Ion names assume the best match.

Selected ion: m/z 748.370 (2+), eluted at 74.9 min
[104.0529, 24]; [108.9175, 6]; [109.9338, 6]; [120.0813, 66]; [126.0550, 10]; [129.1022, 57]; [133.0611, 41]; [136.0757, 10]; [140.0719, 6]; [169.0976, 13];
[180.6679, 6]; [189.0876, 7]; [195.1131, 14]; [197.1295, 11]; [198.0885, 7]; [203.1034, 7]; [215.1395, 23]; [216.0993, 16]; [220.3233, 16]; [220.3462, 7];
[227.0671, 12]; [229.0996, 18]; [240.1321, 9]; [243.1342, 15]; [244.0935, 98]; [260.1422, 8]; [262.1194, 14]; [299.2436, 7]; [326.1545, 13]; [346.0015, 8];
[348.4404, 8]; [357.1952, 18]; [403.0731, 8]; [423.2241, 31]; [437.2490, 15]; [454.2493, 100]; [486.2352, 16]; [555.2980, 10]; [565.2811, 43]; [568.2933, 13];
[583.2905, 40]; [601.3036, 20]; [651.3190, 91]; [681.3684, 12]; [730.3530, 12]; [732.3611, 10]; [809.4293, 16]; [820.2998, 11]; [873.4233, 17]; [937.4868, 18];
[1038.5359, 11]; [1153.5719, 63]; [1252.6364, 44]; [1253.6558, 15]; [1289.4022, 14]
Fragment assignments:
437.2490  y(3) +RVY
568.2933  y(4) +M
681.3684  y(5) +L
809.4293  y(6) +Q
937.4868  y(7) +Q
1038.5359  y(8) +T
1153.5719  y(9) +D
1252.6364  y(10) +V
244.0935  b(2) +DQ
227.0671  b(2)-NH3
216.0993  a(2)
104.0529  imm. M
136.0757  imm. Y
Candidate: DQVDTQQLMRVY
ID confidence: 0.90
Elemental formula: C63H102N18O22S | Source protein: EH domain-containing protein 4 (EHD4, Q9H223) | Residues: 225-236 | Species: Homo sapiens | Neutral mass: 1494.725 Da

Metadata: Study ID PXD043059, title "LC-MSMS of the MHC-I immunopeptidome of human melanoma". The sample comes from Homo sapiens. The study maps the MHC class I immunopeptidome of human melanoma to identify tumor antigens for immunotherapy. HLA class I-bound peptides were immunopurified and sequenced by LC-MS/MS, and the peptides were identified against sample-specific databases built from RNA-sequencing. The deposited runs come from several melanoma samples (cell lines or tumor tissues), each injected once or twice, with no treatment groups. Experimental condition: extract: MHC class I immunoprecipitated peptides. Which protease was used? None; the peptides were measured undigested. Mass spectrometer: orbitrap.